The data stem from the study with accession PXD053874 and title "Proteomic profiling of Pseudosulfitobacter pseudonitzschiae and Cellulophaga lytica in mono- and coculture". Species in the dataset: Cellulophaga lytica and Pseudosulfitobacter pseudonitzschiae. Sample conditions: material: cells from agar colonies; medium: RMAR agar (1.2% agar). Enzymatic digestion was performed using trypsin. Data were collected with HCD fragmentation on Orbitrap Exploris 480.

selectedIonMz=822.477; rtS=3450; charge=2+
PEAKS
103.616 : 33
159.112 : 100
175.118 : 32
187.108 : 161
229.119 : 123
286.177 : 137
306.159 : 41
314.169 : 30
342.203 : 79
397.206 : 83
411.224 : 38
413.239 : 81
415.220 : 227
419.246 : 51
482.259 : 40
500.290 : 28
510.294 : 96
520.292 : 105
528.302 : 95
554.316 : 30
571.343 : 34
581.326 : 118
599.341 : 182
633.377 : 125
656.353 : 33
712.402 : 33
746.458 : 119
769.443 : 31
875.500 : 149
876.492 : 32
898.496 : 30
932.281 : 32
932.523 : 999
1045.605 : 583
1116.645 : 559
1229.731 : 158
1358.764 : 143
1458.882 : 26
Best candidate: SVVELAIGEIITLMR (99%)
Modified residues: none; Monoisotopic mass: 1642.9328 Da; Bond coverage: 13 of 14; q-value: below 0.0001; Protein match: D-3-phosphoglycerate dehydrogenase (Celly_0320, F0RHP6); Species: Cellulophaga lytica; Precursor neutral mass: 1642.939 Da; Order not shown by the fragments: S1-V2
Labelled peaks: 932.52 y8; 1045.61 y9; 1116.65 y10; 415.22 b4; 599.34 b6; 187.11 b2; 1229.73 y11; 875.50 y7; 1358.76 y12; 286.18 b3; 633.38 y5; 229.12 internal VE; 746.46 y6; 581.33 b6-H2O; 520.29 y4; 159.11 a2; 510.29 b5-H2O; 528.30 b5; 397.21 b4-H2O; 413.24 internal VELA; 342.20 internal VEL; 419.25 y3; 306.16 y2; 571.34 a6; 175.12 y1; 769.44 b8; 314.17 internal ELA; 898.50 b9